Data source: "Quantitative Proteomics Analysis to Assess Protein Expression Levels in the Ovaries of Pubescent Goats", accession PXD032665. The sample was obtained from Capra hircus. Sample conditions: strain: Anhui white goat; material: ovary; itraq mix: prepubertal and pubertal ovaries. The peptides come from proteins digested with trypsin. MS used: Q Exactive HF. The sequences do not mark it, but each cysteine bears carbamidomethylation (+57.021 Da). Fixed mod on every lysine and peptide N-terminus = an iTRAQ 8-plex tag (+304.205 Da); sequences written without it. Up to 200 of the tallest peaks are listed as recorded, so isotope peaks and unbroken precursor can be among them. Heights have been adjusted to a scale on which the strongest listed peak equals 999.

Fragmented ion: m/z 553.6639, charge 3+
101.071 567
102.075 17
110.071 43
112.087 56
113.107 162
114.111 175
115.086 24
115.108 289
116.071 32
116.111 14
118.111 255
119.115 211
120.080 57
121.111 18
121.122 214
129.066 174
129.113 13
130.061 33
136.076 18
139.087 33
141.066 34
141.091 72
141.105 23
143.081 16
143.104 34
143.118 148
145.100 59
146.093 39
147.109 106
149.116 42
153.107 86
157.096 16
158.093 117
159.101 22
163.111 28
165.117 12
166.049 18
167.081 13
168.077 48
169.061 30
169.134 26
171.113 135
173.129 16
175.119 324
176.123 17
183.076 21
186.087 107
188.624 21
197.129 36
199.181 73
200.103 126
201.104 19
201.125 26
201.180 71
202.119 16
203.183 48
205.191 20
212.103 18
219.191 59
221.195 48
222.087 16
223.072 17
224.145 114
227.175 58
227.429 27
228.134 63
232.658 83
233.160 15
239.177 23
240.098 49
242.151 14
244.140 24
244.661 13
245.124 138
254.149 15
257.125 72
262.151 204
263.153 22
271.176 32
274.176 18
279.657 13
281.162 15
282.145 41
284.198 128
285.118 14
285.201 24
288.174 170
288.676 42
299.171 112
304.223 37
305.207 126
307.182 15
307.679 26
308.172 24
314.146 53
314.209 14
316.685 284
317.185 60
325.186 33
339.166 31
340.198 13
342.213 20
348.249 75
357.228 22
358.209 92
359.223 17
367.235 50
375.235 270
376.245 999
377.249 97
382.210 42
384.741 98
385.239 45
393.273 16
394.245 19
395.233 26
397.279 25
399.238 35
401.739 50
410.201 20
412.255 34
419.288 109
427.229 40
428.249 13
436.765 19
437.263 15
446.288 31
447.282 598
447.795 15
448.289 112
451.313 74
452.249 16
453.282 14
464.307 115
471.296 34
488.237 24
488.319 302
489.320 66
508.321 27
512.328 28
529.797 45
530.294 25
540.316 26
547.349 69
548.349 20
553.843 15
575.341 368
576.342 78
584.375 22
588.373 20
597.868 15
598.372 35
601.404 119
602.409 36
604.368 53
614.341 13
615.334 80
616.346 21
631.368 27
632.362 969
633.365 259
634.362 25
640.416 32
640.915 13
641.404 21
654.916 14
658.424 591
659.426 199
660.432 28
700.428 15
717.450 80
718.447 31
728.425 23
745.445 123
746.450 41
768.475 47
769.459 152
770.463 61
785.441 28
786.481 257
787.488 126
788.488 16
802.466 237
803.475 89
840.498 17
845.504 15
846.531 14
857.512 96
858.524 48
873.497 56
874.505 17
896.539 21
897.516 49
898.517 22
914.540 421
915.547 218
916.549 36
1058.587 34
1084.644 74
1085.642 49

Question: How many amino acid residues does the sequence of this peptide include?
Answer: A total of 14 residues.

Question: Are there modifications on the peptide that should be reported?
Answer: No.

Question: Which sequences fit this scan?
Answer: AAQGLGAQGLLLSR 0.99

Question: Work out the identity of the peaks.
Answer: 101.07 imm. Q, 102.08 imm. Q iso1, 112.09 imm. R-NH3, 113.11 reporter, 114.11 reporter, 115.11 reporter, 116.11 reporter, 118.11 reporter, 119.12 reporter, 121.11 reporter, 121.12 reporter, 129.07 int GA, 129.11 imm. R, 143.12 int GL-CO, 158.09 y1-NH3+, 171.11 int GL, 173.13 int LS-CO, 175.12 y1+, 176.12 y1+ iso1, 186.09 int QG, 199.18 int LL-CO, 200.10 int AQ, 201.10 int AQ iso1, 201.13 int LS, 227.18 int LL, 228.13 int GLG, 242.15 int LGA, 244.14 y2-H2O+, 244.66 y4++, 245.12 y2-NH3+, 257.13 int AQG, 262.15 y2+, 263.15 y2+ iso1, 284.20 int GLL, 285.20 int GLL iso1, 299.17 int QGL, 314.15 int GAQG, 314.21 int LLS, 348.25 a1+, 357.23 y3-H2O+, 358.21 y3-NH3+, 375.24 y3+, 376.25 b1+, 377.25 b1+ iso1, 384.74 y7-H2O++, 397.28 int GLLL, 412.26 int QGLL, 419.29 a2+, 447.28 b2+, 448.29 b2+ iso1, 471.30 y4-NH3+, 488.32 y4+, 489.32 y4+ iso1, 547.35 a3+, 548.35 a3+ iso1, 575.34 b3+, 576.34 b3+ iso1, 584.38 y5-NH3+, 601.40 y5+, 602.41 y5+ iso1, 604.37 a4+, 615.33 b4-NH3+, 632.36 b4+, 633.37 b4+ iso1, 640.42 y6-H2O+, 641.40 y6-NH3+, 658.42 y6+, 659.43 y6+ iso1, 660.43 y6+ iso2, 717.45 a5+, 718.45 a5+ iso1, 728.43 b5-NH3+, 745.45 b5+, 746.45 b5+ iso1, 768.48 y7-H2O+, 769.46 y7-NH3+, 770.46 y7-NH3+ iso1, 785.44 b6-NH3+, 786.48 y7+, 787.49 y7+ iso1, 788.49 y7+ iso2, 802.47 b6+, 803.48 b6+ iso1, 840.50 y8-NH3+, 857.51 y8+, 873.50 b7+, 874.51 b7+ iso1, 896.54 y9-H2O+, 897.52 y9-NH3+, 898.52 y9-NH3+ iso1, 914.54 y9+, 915.55 y9+ iso1, 916.55 y9+ iso2, 1058.59 b9+, 1084.64 y11+, 1085.64 y11+ iso1

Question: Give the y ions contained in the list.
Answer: y1, y2, y3, y4, y5, y6, y7, y8, y9 and y11.

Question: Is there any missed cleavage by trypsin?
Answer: None were missed.

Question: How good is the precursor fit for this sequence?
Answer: We calculate m/z 553.6667, so the error is -5.0 ppm.